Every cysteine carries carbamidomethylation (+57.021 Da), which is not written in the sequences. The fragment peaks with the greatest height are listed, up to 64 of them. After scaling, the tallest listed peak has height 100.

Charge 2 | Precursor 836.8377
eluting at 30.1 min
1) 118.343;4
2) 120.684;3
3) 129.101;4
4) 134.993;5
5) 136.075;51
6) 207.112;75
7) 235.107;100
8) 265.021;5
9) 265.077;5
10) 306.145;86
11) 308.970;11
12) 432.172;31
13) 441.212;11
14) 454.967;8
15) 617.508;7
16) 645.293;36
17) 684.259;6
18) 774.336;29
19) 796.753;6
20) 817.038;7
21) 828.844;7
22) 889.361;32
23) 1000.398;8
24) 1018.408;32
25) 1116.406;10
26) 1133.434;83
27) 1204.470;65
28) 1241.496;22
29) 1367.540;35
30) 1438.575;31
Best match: AYAYADEDEGRPSND
Estimated confidence: 99%
Chemical formula: C69H97N19O30
Protein match: Desmoglein-1 (DSG1, Q02413)
Measured neutral mass: 1671.661 Da
Residues whose order the peaks leave open: A1-Y2, G10-R11, P12-D15
Ion assignments: 136.08 = imm. Y, 207.11 = a2, 235.11 = b2, 306.15 = b3, 432.17 = y4, 645.29 = y6, 774.34 = y7, 889.36 = y8, 1000.40 = y9-H2O, 1018.41 = y9, 1116.41 = y10-NH3, 1133.43 = y10, 1204.47 = y11, 1241.50 = b11, 1367.54 = y12, 1438.58 = y13

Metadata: The biological material was derived from Homo sapiens. Frag. method: HCD.